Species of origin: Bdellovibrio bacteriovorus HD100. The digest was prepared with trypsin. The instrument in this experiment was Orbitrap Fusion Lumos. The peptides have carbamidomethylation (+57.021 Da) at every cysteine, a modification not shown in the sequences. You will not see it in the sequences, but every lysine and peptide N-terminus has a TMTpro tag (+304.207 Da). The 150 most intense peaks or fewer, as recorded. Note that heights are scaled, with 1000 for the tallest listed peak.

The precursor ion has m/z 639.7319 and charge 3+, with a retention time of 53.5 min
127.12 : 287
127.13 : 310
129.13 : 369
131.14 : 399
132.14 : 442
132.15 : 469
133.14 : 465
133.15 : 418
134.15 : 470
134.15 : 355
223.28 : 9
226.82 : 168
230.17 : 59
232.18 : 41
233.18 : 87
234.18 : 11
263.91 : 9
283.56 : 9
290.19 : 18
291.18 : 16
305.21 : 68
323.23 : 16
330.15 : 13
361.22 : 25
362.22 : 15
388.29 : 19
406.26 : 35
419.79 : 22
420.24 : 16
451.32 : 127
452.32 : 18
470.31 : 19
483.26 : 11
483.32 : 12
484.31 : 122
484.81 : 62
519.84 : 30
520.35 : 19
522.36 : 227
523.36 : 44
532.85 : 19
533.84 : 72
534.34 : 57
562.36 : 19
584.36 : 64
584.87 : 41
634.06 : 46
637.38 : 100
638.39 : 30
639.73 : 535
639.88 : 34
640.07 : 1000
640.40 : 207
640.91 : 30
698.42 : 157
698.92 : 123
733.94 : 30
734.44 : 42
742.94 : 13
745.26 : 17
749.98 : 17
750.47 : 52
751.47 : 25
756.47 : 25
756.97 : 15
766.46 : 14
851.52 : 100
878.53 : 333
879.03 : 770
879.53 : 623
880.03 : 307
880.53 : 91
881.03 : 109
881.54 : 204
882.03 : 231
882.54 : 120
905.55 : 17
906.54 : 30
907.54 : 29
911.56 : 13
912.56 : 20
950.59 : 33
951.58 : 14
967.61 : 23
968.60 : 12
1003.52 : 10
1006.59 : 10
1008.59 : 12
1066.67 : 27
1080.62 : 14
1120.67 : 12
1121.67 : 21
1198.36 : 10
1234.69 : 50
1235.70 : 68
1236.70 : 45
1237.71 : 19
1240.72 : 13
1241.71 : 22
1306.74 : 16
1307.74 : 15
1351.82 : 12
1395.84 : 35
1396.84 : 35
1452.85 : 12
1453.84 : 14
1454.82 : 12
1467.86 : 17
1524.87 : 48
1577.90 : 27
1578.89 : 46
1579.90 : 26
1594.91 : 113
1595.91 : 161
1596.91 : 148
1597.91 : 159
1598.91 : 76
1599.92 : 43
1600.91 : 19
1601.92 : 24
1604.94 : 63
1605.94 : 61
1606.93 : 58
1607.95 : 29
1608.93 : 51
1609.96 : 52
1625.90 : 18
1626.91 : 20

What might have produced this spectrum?
TKEVTLDAK - high, 99%

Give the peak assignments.
127.12 [reporter ion], 127.13 [reporter ion], 129.13 [reporter ion], 131.14 [reporter ion], 132.14 [reporter ion], 132.15 [reporter ion], 133.14 [reporter ion], 133.15 [reporter ion], 134.15 [reporter ion], 134.15 [reporter ion], 305.21 [tag ion], 406.26 [b1], 419.79 [b2(2+)], 451.32 [y1], 452.32 [y1 isotope], 484.31 [b3(2+)], 484.81 [b3(2+) isotope], 522.36 [y2], 523.36 [y2 isotope], 533.84 [b4(2+)], 534.34 [b4(2+) isotope], 584.36 [b5(2+)], 584.87 [b5(2+) isotope], 634.06 [p-NH3(3+)], 637.38 [y3], 638.39 [y3 isotope], 639.73 [p(3+)], 640.07 [p(3+) isotope], 640.40 [p(3+) 2nd isotope], 698.42 [b7(2+)], 698.92 [b7(2+) isotope], 733.94 [b8(2+)], 734.44 [b8(2+) isotope], 750.47 [y4], 751.47 [y4 isotope], 756.47 [y8(2+)], 756.97 [y8(2+) isotope], 851.52 [y5], 950.59 [y6], 951.58 [y6 isotope], 967.61 [b3], 1066.67 [b4], 1395.84 [b7], 1396.84 [b7 isotope]

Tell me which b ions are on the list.
b1, b2, b3, b4, b5, b7 and b8.

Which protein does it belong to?
YceI protein (yceI, Q6MP59), residues 130 to 138.

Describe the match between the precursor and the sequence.
theoretical_mz=639.7327; error=-1.3 ppm.